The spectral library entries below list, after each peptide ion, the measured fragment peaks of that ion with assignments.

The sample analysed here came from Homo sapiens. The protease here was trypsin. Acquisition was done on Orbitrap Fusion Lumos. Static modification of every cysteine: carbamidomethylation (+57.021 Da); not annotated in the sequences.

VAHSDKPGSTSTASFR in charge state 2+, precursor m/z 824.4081
110.072 17 imm(H)
129.102 6
138.066 2
154.188 2
158.734 2
164.122 2
171.796 1
175.119 5 y1
176.093 2
193.794 2
209.103 4 internal-AH
225.099 9 internal-HS
290.161 4 b3-18
308.173 30 b3
318.186 2
319.914 2
322.115 3 internal-HSD-18
324.133 2
340.125 8 internal-HSD
367.210 3 a4
395.205 6 b4
450.212 5
468.222 12 internal-HSDK
479.138 5
492.218 3 b5-18
505.744 2 y10^2
510.231 18 b5
525.479 2
539.259 4
544.417 2
620.317 5 b6-18
630.676 2
638.327 12 b6
670.829 6 y13^2
671.137 2
730.352 9 y14-18^2
739.357 27 y14^2
765.874 3 y15-18^2
769.387 3 y7
774.878 13 y15^2
806.896 4
815.407 17 precursor-18^2
913.434 6 y9
992.492 3 y10-18
1010.492 100 y10
1138.591 22 y11
1253.616 12 y12
1296.977 2
1340.643 24 y13
1431.965 2
1473.676 3
Conf.: firm